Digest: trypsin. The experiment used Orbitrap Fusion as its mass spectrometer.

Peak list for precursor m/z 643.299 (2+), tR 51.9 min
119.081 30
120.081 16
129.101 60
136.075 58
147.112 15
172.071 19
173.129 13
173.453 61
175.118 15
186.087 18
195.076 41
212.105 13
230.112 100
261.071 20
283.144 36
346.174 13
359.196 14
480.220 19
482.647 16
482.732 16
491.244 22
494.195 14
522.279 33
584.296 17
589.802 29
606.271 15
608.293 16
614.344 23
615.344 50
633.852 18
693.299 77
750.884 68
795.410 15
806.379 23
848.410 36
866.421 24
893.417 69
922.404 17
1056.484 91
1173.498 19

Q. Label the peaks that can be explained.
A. 147.112 is y1 +K; 491.244 is y4 +DQT; 606.271 is y5 +D; 693.299 is y6 +S; 806.379 is y7 +L; 893.417 is y8 +S; 1056.484 is y9 +Y; 230.112 is b2 +TQ; 129.101 is y1-H2O; 212.105 is b2-H2O; 136.075 is immonium Y

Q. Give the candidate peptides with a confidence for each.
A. TQYSLSDDQTK - 99%

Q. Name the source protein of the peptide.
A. Formate--tetrahydrofolate ligase (fhs, A0AA41FHF6, Enterocloster citroniae), residues 489 to 499; the same sequence is also encoded elsewhere (other genes: 2).

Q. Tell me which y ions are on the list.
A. y1, y4, y5, y6, y7, y8 and y9.

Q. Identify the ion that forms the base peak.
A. The peak at m/z 230.112 is assigned to b2, which represents the first 2 residues (TQ), charge 1+.

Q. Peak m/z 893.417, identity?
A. m/z 893.417 is due to y8, that is, the last 8 residues (SLSDDQTK), charge 1+.